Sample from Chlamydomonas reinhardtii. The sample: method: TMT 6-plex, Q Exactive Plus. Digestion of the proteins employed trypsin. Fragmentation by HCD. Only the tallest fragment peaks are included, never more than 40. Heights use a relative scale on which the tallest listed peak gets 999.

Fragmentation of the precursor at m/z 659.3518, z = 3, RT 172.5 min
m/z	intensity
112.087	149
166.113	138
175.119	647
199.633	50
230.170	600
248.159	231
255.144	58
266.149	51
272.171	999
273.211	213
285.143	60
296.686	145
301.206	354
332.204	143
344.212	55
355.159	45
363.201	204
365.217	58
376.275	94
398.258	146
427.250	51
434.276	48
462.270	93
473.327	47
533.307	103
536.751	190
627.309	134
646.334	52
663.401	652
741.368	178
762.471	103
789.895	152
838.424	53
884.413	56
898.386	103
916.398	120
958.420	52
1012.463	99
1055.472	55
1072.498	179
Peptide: (tmt)-APPPAVAAPGAEEEERR
Match probability: 0.99
Formula: C82[13C]4H139N24[15N]O28
Monoisotopic mass: 1975.0326 Da
Matched intensity: 63%
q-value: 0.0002
Taxon: Chlamydomonas reinhardtii
Order not shown by the fragments: P4-A5, P9-E15
Peak identities:
y1	175.119
y2²⁺	166.113
y9	1072.498
y9²⁺	536.751
y14²⁺	741.368
y15²⁺	789.895
y16²⁺	838.424
b1	301.206
b2	398.258
b5	663.401
b6	762.471
y8-NH3	958.420
y9-NH3	1055.472
a1	273.211
int. PPA	266.149
int. PGAE	355.159
int. PPPA	363.201
int. PPAV	365.217
int. PPPAV	462.270
int. PPPAVA	533.307
imm. R-NH3	112.087
cleaved tag	230.170